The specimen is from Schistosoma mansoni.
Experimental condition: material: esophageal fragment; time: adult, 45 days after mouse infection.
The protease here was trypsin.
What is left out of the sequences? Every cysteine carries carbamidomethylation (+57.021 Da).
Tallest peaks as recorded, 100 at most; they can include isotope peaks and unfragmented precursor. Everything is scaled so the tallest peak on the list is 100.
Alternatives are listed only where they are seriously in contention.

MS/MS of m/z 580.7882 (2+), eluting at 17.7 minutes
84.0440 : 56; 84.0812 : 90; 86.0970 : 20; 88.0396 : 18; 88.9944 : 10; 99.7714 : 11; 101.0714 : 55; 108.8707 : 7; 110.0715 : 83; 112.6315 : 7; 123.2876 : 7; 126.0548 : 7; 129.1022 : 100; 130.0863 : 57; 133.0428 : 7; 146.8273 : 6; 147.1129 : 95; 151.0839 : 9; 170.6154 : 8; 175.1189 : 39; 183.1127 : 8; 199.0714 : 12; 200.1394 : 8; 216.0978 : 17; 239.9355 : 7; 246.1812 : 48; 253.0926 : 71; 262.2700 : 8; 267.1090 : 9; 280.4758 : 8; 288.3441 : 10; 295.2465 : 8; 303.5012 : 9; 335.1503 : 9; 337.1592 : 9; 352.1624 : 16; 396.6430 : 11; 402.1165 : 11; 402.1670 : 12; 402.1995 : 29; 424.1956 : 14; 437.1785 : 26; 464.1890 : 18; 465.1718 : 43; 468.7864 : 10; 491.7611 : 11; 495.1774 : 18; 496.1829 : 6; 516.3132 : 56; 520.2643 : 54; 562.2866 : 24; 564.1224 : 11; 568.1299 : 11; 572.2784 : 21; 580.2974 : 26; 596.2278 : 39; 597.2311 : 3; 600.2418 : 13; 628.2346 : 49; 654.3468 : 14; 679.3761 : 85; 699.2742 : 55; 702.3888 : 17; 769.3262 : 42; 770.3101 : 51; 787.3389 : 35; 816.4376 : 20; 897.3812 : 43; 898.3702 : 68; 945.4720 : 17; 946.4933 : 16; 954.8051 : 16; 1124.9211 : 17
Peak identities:
84.0440  Imm-E-H2O
84.0812  Imm-K-NH3
101.0714  a1+
110.0715  Imm-H
129.1022  y1-H2O+
130.0863  y1-NH3+
147.1129  y1+
199.0714  b2-NH3+
216.0978  b2+
246.1812  y2+
267.1090  internal-EH
464.1890  b4-H2O+
465.1718  b4-NH3+
516.3132  y5+
572.2784  precursor-NH3++
628.2346  b5-NH3+
679.3761  y6+
699.2742  b6-NH3+
769.3262  b7-H2O+
770.3101  b7-NH3+
787.3389  b7+
816.4376  y7+
897.3812  b8-H2O+
898.3702  b8-NH3+
945.4720  y8+
Top candidate: QSEHYAAQVK (high, 99%)
Mods: none
Formula: C50H77N15O17
Theoretical neutral mass: 1159.5622 Da
Precursor mass error: -0.3 ppm
Intensity explained: 62%
Backbone bonds with an ion: 7 of 9
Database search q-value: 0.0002
Protein: Kinesin heavy chain (A0A3Q0KBF8)
Measured neutral mass: 1159.562 Da
Order not shown by the fragments: Q1-S2